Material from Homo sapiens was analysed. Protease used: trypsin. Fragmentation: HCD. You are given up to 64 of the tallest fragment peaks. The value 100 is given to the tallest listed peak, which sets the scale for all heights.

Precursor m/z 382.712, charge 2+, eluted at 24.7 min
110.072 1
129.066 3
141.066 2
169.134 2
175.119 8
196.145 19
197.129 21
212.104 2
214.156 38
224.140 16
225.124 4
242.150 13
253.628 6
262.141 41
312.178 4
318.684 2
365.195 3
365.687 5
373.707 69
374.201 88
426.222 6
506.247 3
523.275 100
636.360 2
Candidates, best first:
- QLPNHR (confidence 99%)
Mods: none
Formula: C32H53N13O9
Calculated monoisotopic mass: 763.4089 Da
Intensity explained: 88%
Backbone bonds with an ion: 5 of 5
Protein match: Putative protein-lysine deacylase ABHD14B (ABHD14B, Q96IU4)
Protein positions: 174-179
Observed mass: 763.409 Da
Matched peaks: 110.07 [Imm-H], 175.12 [y1], 212.10 [int. PN], 214.16 [a2], 224.14 [b2-H2O], 225.12 [b2-NH3], 242.15 [b2], 253.63 [y4-NH3^2], 262.14 [y4^2], 312.18 [y2], 318.68 [y5^2], 373.71 [p-H2O^2], 374.20 [p-NH3^2], 426.22 [y3], 506.25 [y4-NH3], 523.28 [y4], 636.36 [y5]